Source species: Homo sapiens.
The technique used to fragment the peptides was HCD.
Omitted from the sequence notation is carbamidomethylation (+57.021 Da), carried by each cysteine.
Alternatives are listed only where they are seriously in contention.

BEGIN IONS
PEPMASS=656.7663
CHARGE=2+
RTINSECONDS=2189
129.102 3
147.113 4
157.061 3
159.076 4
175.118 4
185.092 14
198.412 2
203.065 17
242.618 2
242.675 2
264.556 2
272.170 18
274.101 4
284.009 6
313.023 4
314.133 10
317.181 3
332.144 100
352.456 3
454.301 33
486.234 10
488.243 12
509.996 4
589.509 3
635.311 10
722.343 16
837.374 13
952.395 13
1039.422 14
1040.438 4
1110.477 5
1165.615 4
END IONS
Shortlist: {"SDASDDSFSEPR": 0.99}
Mods: none | Calculated mass: 1311.5215 Da | Error: -2.6 ppm | Matched intensity: 38% | Protein match: CTP synthase 2 (CTPS2, Q9NRF8) | Position in protein: 568-579
Ion assignments: 175.118 = y1; 203.065 = b2; 272.170 = y2; 274.101 = b3; 314.133 = int SEP; 488.243 = y4; 635.311 = y5; 722.343 = y6; 837.374 = y7; 952.395 = y8; 1039.422 = y9